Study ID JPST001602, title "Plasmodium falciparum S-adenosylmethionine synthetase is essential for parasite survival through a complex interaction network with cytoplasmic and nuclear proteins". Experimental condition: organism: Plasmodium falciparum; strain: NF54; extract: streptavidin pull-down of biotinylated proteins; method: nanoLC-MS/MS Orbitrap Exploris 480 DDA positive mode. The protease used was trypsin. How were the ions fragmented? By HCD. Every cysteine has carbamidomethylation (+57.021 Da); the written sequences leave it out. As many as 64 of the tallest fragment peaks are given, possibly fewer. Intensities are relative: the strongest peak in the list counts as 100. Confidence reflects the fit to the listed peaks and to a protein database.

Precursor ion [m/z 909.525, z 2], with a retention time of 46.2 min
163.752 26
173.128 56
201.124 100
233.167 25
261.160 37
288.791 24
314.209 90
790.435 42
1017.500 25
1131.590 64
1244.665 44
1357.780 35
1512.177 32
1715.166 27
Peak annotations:
y7 790.435
y10 1131.590
y11 1244.665
y12 1357.780
b2 201.124
b3 314.209
a2 173.128
int LF-CO 233.167
int LF 261.160
Peptide: TVLFLLNNIEQTIATK
Match confidence: 90%
Alternative assignments: none close
Calculated monoisotopic mass: 1817.0299 Da; Share of listed intensity explained: 79%; Cleavages seen: 6 of 15; Order not fixed by the main ion series: T1-V2, N7-I9, E10-K16